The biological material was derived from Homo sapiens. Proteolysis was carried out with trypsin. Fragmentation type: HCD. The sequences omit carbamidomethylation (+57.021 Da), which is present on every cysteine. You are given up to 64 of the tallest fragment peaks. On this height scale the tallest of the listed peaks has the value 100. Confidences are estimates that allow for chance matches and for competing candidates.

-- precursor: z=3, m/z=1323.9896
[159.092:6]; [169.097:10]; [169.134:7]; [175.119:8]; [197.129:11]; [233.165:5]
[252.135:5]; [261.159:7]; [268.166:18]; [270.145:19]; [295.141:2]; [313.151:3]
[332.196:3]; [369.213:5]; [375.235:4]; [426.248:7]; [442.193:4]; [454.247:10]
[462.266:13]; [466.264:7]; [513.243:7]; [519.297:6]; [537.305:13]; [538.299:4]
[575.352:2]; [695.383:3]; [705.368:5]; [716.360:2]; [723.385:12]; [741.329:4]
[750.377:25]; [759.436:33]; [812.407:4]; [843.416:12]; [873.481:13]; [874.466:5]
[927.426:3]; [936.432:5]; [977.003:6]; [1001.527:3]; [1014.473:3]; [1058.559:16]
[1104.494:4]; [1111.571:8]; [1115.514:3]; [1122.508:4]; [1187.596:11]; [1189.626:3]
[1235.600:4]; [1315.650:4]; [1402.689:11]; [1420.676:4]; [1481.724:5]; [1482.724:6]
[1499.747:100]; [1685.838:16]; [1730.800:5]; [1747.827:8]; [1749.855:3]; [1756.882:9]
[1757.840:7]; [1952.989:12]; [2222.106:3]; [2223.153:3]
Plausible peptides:
1) LFATEATSDWLNANNVPATPVAWPSQEGQNPSLSSIR via the M+1 peak [90%]
Formula: C175H266N48O58
Bonds covered: 22 of 36
Source protein: Carbamoyl-phosphate synthase [ammonia], mitochondrial (CPS1, P31327)
Organism: Homo sapiens
Neutral mass: 3968.947 Da (M+1 peak)
Residues whose order the peaks leave open: L1-F2, T4-D9, N12-A13, N14-V16, P17-T19, P20-V21, P31-S32, S35-I36
Marked peaks: 1499.747 = y14, 759.436 = y7, 750.377 = y14^2+, 270.145 = internal PAT, 268.166 = internal VPA, 1685.838 = y15, 1058.559 = y10, 537.305 = internal PATPVA, 873.481 = y8, 462.266 = y4, 1952.989 = y18, 843.416 = y15^2+, 1402.689 = y13, 1187.596 = y11, 197.129 = internal VP, 454.247 = internal PVAW, 169.097 = internal PA, 1756.882 = y16, 1747.827 = b16, 1111.571 = y21^2+, 175.119 = y1, 169.134 = internal VP-28, 466.264 = internal PATPV, 261.159 = b2, 159.092 = immonium W, 977.003 = y18^2+, 1482.724 = y14-17, 233.165 = a2, 1481.724 = y14-18, 369.213 = internal VPAT, 1730.800 = b16-17, 252.135 = internal PAT-18, 936.432 = b9, 1122.508 = b10, 1420.676 = b13, 375.235 = y3, 442.193 = internal PSQE, 1104.494 = b10-18, 1235.600 = b11, 1315.650 = y12, 1001.527 = y9, 313.151 = internal PSQ, 2222.106 = y21, 332.196 = b3, 295.141 = internal PSQ-18, 575.352 = y5, 716.360 = b7-18